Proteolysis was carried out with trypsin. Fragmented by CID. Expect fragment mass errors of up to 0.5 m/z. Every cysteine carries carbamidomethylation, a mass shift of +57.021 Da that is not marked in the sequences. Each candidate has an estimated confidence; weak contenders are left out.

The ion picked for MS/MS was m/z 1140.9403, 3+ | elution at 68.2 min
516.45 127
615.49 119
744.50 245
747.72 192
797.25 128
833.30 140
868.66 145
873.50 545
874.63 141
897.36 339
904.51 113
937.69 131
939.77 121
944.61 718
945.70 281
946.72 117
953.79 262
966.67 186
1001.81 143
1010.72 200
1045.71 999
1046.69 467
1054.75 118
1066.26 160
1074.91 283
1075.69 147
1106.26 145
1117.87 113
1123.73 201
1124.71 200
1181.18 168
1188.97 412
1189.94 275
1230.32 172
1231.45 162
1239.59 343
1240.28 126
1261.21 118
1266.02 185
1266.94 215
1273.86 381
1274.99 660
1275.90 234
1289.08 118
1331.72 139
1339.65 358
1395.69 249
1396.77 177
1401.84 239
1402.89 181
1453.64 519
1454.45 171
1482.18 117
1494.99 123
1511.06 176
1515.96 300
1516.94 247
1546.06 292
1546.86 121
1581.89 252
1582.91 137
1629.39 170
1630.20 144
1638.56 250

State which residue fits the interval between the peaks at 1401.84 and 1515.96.
The gap equals 114.12 and corresponds to asparagine (N), which has a residue mass of 114.04.

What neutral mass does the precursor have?
The expression (m/z − 1.00728) × 3 evaluates to 3419.799 Da.

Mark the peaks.
516.45 = y5, 615.49 = y6, 744.50 = y7, 873.50 = y8, 944.61 = y9, 1045.71 = y10, 1273.86 = y12, 1401.84 = y13, 1515.96 = y14, 966.67 = b9, 747.72 = b14^2+, 797.25 = b15^2+, 897.36 = b17^2+, 953.79 = b18^2+, 1010.72 = b19^2+, 1074.91 = b20^2+, 1188.97 = b22^2+, 1239.59 = b23^2+, 1274.99 = b24^2+, 1339.65 = b25^2+, 1453.64 = b27^2+, 1546.06 = b29^2+, 1001.81 = b19-H2O^2+, 1230.32 = b23-H2O^2+, 874.63 = y8 isotope, 945.70 = y9 isotope, 1046.69 = y10 isotope, 1402.89 = y13 isotope, 1516.94 = y14 isotope

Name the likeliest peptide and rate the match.
AMRVPTPNVSLVDLVAELNQEVTAEEVNAALK
Posterior probability: 99%
Alternatives: none found